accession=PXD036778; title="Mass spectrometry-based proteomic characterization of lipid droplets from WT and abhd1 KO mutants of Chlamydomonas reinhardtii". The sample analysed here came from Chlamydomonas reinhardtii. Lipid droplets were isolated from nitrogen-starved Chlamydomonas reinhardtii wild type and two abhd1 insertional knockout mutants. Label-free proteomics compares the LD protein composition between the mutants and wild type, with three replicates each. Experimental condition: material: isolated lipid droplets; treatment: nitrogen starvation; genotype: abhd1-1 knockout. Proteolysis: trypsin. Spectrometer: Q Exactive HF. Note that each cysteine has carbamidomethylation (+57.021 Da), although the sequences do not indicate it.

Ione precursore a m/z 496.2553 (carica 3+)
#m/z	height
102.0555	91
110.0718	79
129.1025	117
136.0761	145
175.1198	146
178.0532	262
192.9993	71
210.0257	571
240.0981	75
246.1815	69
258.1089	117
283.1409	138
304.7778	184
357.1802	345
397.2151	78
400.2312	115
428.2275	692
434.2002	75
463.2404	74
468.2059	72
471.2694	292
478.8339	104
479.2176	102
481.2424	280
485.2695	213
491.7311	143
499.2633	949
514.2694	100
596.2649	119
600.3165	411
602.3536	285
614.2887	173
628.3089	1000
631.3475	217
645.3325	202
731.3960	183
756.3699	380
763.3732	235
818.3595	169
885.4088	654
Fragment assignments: 246.1815 y2+ +VK, 602.3536 y5+ +VQE, 731.3960 y6+ +E, 428.2275 b4+, 499.2633 b5+ +A, 628.3089 b6+ +E, 756.3699 b7+ +Q, 885.4088 b8+ +E, 129.1025 y1-H2O+, 485.2695 y4-H2O+, 434.2002 b8-H2O++, 400.2312 a4+, 471.2694 a5+, 600.3165 a6+, 240.0981 EQ-H2O internal, 258.1089 EQ internal, 357.1802 QEV internal, 102.0555 E immonium
Peptide: RAEAAEQEVQEVK (prob. 99%)
Formula: C61H103N19O24 | Mass error: +1.2 ppm | Backbone bonds with an ion: 6 of 12 | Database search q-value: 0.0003 | Source protein: Uncharacterized protein (CHLRE_07g341100v5, A0A2K3DKP4) | Protein's organism: Chlamydomonas reinhardtii | Neutral mass: 1485.744 Da